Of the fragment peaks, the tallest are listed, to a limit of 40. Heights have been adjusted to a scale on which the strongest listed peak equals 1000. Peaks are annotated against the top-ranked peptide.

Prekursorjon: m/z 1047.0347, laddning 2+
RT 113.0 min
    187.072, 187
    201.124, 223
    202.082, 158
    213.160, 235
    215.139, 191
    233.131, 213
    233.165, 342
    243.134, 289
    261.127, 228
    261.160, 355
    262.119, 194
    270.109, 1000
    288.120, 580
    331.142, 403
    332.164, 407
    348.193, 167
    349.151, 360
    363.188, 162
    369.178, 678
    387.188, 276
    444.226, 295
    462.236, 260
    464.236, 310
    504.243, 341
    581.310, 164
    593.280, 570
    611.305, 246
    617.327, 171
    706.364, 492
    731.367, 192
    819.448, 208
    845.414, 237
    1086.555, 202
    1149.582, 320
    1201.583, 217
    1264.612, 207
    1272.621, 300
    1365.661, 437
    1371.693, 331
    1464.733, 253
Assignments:
y4	504.243
y5	617.327
y6	731.367
y7	845.414
y9	1086.555
y10	1201.583
y11	1272.621
y12	1371.693
b2	261.160
b4	462.236
b4-H2O	444.226
a2	233.165
internal FNS-H2O	331.142
internal SFI	348.193
internal FNS	349.151
Top hit: IFNSFIVADLQNNLNQDK
Posterior probability: 0.99
Modified residues: none | Formula: C93H145N25O30 | Monoisotopic mass: 2092.0589 Da | Intensity explained: 34% | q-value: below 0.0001 | Order taken from the database: I1-F2, N3-S4, F5-I6, L10-Q11, N15-K18
Another precursor seems to contribute: DATVLEVTDGC(cam)LLIETSEK, 2+, precursor 1047.02. Ions: b2 187.072, b3 288.120, y3 363.188, b4 387.188, y4 464.236, y5 593.280, y6 706.364, y7 819.448, y10 1149.582, y11 1264.612, y12 1365.661, y13 1464.733

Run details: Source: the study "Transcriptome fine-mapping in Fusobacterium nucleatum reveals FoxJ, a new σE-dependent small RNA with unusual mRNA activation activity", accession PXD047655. The sample comes from Fusobacterium nucleatum subsp. nucleatum ATCC 23726. Experimental condition: strain: ATCC 23726; material: cells; genome: NZ_CP028109.1. Proteolytic enzyme: trypsin. Tandem mass spectra were obtained on Orbitrap Fusion by means of HCD fragmentation.